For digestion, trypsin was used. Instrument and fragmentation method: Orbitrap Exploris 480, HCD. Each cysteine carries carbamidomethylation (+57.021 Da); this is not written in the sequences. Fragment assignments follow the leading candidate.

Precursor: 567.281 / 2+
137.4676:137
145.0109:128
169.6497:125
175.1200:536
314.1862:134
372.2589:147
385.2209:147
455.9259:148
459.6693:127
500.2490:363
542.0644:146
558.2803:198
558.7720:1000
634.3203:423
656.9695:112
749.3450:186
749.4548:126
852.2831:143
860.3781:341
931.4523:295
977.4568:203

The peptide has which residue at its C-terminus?
R (arginine).

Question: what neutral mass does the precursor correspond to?
1132.547 Da, the result of (m/z minus 1.00728) times 2.

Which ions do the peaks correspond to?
{"y1": 175.1200, "y6": 634.3203, "y7": 749.3450, "y9": 977.4568, "b3": 385.2209, "b4": 500.2490, "b8": 860.3781, "y3-NH3": 314.1862, "parent-H2O^2": 558.2803, "parent-NH3^2": 558.7720}

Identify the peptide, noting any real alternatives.
RDLDESSGVR, 99%

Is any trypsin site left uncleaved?
No cut occurred after R1, so the count is 1.